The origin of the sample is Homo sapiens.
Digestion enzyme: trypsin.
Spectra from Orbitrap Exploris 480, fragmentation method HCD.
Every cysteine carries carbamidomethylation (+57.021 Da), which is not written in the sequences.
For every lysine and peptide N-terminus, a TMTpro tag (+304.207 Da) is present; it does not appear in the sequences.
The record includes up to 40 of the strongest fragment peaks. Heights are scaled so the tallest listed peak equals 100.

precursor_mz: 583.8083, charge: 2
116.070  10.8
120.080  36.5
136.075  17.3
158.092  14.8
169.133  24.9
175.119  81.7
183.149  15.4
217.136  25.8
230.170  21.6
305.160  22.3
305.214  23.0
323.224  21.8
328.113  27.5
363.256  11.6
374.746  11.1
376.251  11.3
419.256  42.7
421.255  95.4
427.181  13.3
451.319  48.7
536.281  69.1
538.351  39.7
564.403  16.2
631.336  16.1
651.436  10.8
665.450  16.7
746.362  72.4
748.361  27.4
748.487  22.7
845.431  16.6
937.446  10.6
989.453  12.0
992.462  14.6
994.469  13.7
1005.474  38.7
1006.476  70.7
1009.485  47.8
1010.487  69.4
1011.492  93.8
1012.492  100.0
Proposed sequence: NPDDVFR, 0.99
Chemical formula: C45[13C]7H80N12[15N]2O16; Intensity explained: 41%; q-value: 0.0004; Source protein: DnaJ homolog subfamily B member 6 (DNAJB6, O75190); Order not shown by the fragments: P2-D3
Interpreted peaks:
116.070  10.8 (n/a)
120.080  36.5 (imm. F)
136.075  17.3 (n/a)
158.092  14.8 (y1-NH3)
169.133  24.9 (n/a)
175.119  81.7 (y1)
183.149  15.4 (n/a)
217.136  25.8 (n/a)
230.170  21.6 (n/a)
305.160  22.3 (y2-NH3)
305.214  23.0 (intact tag)
323.224  21.8 (n/a)
328.113  27.5 (int. PDD)
363.256  11.6 (n/a)
374.746  11.1 (n/a)
376.251  11.3 (n/a)
419.256  42.7 (b1)
421.255  95.4 (y3)
427.181  13.3 (int. PDDV)
451.319  48.7 (n/a)
536.281  69.1 (y4)
538.351  39.7 (n/a)
564.403  16.2 (n/a)
631.336  16.1 (b3)
651.436  10.8 (n/a)
665.450  16.7 (n/a)
746.362  72.4 (b4)
748.361  27.4 (y6)
748.487  22.7 (n/a)
845.431  16.6 (b5)
937.446  10.6 (n/a)
989.453  12.0 (n/a)
992.462  14.6 (n/a)
994.469  13.7 (n/a)
1005.474  38.7 (n/a)
1006.476  70.7 (n/a)
1009.485  47.8 (n/a)
1010.487  69.4 (n/a)
1011.492  93.8 (n/a)
1012.492  100.0 (n/a)